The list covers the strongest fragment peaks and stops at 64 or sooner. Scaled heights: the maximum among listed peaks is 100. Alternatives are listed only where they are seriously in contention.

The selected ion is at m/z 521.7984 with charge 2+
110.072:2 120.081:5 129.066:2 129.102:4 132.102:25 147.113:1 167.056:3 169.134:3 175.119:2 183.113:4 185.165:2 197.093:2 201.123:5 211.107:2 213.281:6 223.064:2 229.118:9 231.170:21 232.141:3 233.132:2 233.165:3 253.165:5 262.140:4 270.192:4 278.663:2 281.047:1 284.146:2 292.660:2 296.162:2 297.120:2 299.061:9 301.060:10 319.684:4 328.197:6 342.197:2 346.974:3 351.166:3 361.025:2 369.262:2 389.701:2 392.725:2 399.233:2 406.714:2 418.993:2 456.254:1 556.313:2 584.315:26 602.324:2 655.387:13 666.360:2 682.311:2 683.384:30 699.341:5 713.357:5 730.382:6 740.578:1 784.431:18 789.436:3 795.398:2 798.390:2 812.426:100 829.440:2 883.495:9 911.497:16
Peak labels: 132.10 = y(1), 201.12 = int. VE-28, 211.11 = int. VE-18, 229.12 = int. VE, 231.17 = y(2), 253.17 = b(2)-17, 270.19 = b(2), 284.15 = b(5)-17^2, 292.66 = b(5)^2, 342.20 = b(6)^2, 399.23 = b(3), 406.71 = b(7)^2, 456.25 = b(4), 584.32 = b(5), 655.39 = a(6), 666.36 = b(6)-17, 683.38 = b(6), 784.43 = a(7), 795.40 = b(7)-17, 812.43 = b(7), 883.50 = a(8), 911.50 = b(8)
Ranked matches:
- IREGQVEVL | near certain
Elemental formula: C45H79N13O15
Calculated mass: 1041.5819 Da
Precursor error: +0.4 ppm
Intensity explained: 70%
Backbone bonds with an ion: 7 of 8
Protein: Caveolae-associated protein 1 (CAVIN1, Q6NZI2)
Taxon: Homo sapiens
Specificity: one end was not made by the enzyme
Order not shown by the fragments: I1-R2

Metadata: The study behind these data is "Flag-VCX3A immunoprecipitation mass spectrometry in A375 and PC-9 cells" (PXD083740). Material from Homo sapiens was analysed. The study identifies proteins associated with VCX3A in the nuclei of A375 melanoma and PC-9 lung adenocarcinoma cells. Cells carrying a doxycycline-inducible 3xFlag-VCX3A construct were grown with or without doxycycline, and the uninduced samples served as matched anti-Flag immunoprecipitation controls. Sample details: material: nuclear extract; genotype: doxycycline-inducible 3xFlag-VCX3A; extract: anti-Flag immunoprecipitate. Proteolysis: trypsin. Instrument = Q Exactive HF; fragmentation = HCD.